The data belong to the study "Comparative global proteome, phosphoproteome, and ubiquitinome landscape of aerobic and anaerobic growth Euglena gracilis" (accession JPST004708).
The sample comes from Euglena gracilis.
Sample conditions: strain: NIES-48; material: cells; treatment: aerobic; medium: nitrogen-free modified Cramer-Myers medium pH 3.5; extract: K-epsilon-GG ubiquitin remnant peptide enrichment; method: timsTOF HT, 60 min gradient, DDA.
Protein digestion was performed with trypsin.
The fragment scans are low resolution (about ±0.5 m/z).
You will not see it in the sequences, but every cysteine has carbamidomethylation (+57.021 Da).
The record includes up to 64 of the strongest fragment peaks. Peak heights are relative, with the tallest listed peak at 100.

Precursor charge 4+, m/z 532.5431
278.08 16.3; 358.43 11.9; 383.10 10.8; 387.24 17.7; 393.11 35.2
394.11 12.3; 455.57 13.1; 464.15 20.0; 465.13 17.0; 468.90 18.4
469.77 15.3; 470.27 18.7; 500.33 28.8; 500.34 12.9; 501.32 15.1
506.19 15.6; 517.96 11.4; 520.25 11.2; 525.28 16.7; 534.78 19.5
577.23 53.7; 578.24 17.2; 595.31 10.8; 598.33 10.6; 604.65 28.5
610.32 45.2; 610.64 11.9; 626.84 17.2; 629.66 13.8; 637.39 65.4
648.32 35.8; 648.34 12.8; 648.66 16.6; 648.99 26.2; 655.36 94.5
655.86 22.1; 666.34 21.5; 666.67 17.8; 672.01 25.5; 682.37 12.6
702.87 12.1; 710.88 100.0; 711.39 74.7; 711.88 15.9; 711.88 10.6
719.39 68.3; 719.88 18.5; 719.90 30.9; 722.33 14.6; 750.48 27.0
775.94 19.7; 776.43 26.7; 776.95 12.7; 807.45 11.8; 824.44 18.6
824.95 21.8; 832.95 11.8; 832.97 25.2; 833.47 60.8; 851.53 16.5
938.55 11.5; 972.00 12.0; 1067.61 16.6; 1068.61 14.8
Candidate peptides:
- LADYNIQK[GG]ESTLHLVLR (prob. 0.99)
Modifications: a diglycine remnant of ubiquitin on K8; Theoretical neutral mass: 2126.1484 Da; Mass error: -2.4 ppm
Interpreted peaks: 387.24 y3, 500.33 y4, 577.23 b5, 578.24 b5 13C, 595.31 b9^2, 610.32 y14^3, 637.39 y5, 648.32 y15^3, 655.36 y10^2, 719.39 y11^2, 750.48 y6, 775.94 y12^2, 833.47 y13^2, 851.53 y7, 938.55 y8, 972.00 y15^2, 1067.61 y9